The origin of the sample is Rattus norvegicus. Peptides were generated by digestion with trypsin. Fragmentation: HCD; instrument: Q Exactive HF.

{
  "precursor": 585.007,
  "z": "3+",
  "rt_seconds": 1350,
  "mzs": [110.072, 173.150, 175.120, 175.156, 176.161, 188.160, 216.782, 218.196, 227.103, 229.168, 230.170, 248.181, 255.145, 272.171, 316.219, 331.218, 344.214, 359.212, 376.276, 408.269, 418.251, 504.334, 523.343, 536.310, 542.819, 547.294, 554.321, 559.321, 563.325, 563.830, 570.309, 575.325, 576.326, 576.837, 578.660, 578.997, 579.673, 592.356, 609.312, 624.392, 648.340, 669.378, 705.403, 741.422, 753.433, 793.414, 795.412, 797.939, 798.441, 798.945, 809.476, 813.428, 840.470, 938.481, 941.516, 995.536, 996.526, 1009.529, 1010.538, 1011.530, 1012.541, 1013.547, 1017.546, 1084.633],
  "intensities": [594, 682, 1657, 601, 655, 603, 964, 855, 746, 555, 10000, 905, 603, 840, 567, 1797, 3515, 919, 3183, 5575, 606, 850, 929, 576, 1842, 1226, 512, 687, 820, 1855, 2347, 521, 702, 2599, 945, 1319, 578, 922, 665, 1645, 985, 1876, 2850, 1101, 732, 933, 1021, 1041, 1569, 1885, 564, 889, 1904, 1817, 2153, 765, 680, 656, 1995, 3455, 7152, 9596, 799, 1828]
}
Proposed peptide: (tmt)-NPEVPGDSVK(tmt)PR
Probability: 99%
Mods: a TMT 6/10/11-plex tag on the N-terminus and a TMT 6/10/11-plex tag on K10 | Elemental formula: C71[13C]8H131N19[15N]2O23 | Matched intensity: 36% | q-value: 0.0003 | Protein match: Peroxisomal ATPase PEX1 (Pex1, D3ZZB2) | Residues: 232-243 | Precursor neutral mass: 1751.999 Da | Residues whose order the peaks leave open: P2-E3, P5-D7, S8-K10
Peaks accounted for: 230.170 -> intact tag | 408.269 -> y5++ | 344.214 -> b1+ | 705.403 -> y11++ | 570.309 -> b3+ | 669.378 -> b4+ | 542.819 -> y8++ | 1084.633 -> y8+ | 938.481 -> b7+ | 175.120 -> y1+ | 578.997 -> prec-H2O+++ | 741.422 -> b10++ | 592.356 -> y9++ | 272.171 -> y2+ | 255.145 -> y2-NH3+ | 316.219 -> a1+